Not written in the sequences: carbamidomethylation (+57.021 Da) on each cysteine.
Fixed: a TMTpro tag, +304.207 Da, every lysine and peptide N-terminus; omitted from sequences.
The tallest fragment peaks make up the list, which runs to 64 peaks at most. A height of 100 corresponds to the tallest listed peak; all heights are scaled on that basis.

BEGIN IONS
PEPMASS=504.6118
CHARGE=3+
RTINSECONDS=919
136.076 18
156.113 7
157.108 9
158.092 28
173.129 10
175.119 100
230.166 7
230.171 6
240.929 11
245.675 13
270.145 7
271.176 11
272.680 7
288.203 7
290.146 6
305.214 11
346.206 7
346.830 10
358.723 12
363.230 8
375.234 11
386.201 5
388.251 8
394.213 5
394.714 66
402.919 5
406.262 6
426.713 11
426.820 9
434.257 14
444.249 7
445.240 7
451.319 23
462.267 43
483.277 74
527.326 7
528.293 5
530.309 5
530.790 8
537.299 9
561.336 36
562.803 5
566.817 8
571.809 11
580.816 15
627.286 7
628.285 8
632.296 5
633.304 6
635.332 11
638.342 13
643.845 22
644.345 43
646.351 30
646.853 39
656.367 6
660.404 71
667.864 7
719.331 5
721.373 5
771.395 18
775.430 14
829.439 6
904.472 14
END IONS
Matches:
#1 M(+15.99)REDVVSSIR | 0.99
Monoisotopic mass: 1510.8098 Da; Explained intensity: 44%; Bond coverage: 9 of 9; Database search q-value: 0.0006; Observed mass: 1510.814 Da; Stretches of unproven order: none
Fragment annotation: 175.119 is y1+, 483.277 is parent-CH4SO+++, 660.404 is y6+, 462.267 is y4+, 561.336 is y5+, 158.092 is y1-NH3+, 775.430 is y7+, 904.472 is y8+, 375.234 is y3+, 271.176 is y2-NH3+, 305.214 is tag ion, 426.713 is b4++, 157.108 is y1-H2O+, 530.790 is y9++, 445.240 is y4-NH3+, 288.203 is y2+

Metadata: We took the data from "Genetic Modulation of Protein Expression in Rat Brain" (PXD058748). Species: Rattus norvegicus. Sample conditions: material: whole brain. Proteins were cut into peptides with trypsin. Peptides were fragmented with HCD and the spectra were recorded on Orbitrap Fusion.